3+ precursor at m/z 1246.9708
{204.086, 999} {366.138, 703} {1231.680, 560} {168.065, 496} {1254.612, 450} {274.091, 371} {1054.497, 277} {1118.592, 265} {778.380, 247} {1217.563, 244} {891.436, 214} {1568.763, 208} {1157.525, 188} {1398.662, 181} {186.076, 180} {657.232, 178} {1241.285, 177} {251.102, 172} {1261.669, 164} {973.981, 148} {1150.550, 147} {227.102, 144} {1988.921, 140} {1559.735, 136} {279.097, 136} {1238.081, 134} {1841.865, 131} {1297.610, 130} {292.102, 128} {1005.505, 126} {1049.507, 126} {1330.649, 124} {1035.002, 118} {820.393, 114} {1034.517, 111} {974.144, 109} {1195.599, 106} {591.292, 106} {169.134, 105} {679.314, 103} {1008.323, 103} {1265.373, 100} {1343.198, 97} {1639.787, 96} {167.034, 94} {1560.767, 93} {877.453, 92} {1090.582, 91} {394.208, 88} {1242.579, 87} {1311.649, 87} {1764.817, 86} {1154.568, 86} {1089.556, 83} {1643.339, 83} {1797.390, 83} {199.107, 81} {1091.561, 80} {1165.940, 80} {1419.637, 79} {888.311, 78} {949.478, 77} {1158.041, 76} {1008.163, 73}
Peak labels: 591.292 = y5+ | 679.314 = b6+ | 778.380 = b7+ | 820.393 = y7+ | 877.453 = b8+ | 891.436 = y8+ | 1005.505 = b9+ | 1054.497 = y9+ | 1090.582 = b20++ | 1118.592 = b10+ | 1217.563 = y10+ | 1231.680 = b11+ | 1241.285 = precursor-NH3+++ | 1254.612 = y23++ | 1261.669 = b24++ | 1330.649 = y11+ | 1343.198 = b25++ | 1559.735 = y14+
Proposed sequence: EQAVHNVVQLLPGVGTFYNLGTALYYATQNC[+57.0215]LGK 0.90
Mods: carbamidomethylation on C31
Monoisotopic mass: 3737.8876 Da
Precursor error: +0.8 ppm
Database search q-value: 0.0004
Measured neutral mass: 3737.891 Da
Residues whose order the peaks leave open: E1-N6, P12-L20, G21-A23, T28-Q29, N30-K34
Probable co-eluting peptide: DYAGVFSDAGLTFTSSSGQQTAQR (2+, m/z 1247.58): 279.097 = b2+ | 1297.610 = y12+ | 1398.662 = y13+ | 1568.763 = y15+ | 1841.865 = y18+ | 1988.921 = y19+

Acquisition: The sample: material: plasma. The proteins had been digested by trypsin. Fragmented by HCD.